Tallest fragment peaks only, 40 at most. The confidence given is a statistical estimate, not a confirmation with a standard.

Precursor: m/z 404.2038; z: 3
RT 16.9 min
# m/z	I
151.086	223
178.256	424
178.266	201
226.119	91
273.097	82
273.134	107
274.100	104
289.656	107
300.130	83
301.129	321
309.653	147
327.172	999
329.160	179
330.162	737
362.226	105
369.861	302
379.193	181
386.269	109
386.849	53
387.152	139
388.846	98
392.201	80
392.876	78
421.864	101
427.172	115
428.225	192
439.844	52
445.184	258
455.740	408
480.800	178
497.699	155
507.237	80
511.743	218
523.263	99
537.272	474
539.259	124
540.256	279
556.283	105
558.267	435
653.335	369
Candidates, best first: {"HYGSLPQKSHG": "secure"}
Modifications: none
Calculated monoisotopic mass: 1209.5891 Da
Precursor mass error: +0.4 ppm
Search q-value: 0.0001
Species: Homo sapiens
Neutral mass: 1209.590 Da
Residues whose order the peaks leave open: G3-S4, S9-G11
Matched peaks: 300.130 is y3, 428.225 is y4, 556.283 is y5, 653.335 is y6, 327.172 is y6^2, 455.740 is y9^2, 537.272 is y10^2, 301.129 is b2, 445.184 is b4, 558.267 is b5, 539.259 is y5-NH3, 427.172 is b4-H2O, 540.256 is b5-H2O, 273.134 is a2, 226.119 is internal PQ

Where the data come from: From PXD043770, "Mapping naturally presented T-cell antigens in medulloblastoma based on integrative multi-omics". The sample material stems from Homo sapiens. A protease was not used on the sample before the peptides were measured. The measurements used Orbitrap Fusion Lumos as the mass spectrometer and CID for fragmentation.